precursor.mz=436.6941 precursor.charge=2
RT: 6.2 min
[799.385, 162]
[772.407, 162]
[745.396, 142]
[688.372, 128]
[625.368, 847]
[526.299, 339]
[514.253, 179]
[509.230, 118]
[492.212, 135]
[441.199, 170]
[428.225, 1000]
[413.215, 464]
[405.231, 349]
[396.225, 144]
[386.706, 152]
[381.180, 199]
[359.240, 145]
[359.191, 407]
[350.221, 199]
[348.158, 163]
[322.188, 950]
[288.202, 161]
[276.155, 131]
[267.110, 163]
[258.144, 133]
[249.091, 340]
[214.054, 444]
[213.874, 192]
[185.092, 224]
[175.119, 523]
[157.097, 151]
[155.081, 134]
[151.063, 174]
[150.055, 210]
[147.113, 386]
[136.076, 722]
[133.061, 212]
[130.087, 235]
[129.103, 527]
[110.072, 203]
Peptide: EAYQSM(+15.99)K, 95%
Mods: oxidation on M6
Chemical formula: C36H57N9O14S
Share of listed intensity explained: 20%
Cleavages seen: 3 of 6
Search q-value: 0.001
Protein: Dehydrogenase/reductase SDR family member 11 (dhrs11b.2, F1QDB3)
Protein positions: 126-132
Organism: Danio rerio
Stretches of unproven order: E1-Y3, S5-M6
Fragment annotation:
[799.385, 162] = ?
[772.407, 162] = ?
[745.396, 142] = ?
[688.372, 128] = ?
[625.368, 847] = ?
[526.299, 339] = ?
[514.253, 179] = ?
[509.230, 118] = y4+
[492.212, 135] = b4+
[441.199, 170] = ?
[428.225, 1000] = ?
[413.215, 464] = ?
[405.231, 349] = ?
[396.225, 144] = ?
[386.706, 152] = ?
[381.180, 199] = y3+
[359.240, 145] = ?
[359.191, 407] = ?
[350.221, 199] = ?
[348.158, 163] = ?
[322.188, 950] = ?
[288.202, 161] = ?
[276.155, 131] = ?
[267.110, 163] = ?
[258.144, 133] = ?
[249.091, 340] = ?
[214.054, 444] = ?
[213.874, 192] = ?
[185.092, 224] = ?
[175.119, 523] = ?
[157.097, 151] = ?
[155.081, 134] = ?
[151.063, 174] = ?
[150.055, 210] = ?
[147.113, 386] = y1+
[136.076, 722] = Imm-Y
[133.061, 212] = ?
[130.087, 235] = y1-NH3+
[129.103, 527] = y1-H2O+
[110.072, 203] = ?

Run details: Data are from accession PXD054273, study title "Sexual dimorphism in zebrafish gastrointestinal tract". Derived from Danio rerio. Experimental condition: material: gastrointestinal tract. The proteins had been digested by trypsin. Instrument: Q Exactive HF; fragmentation: HCD.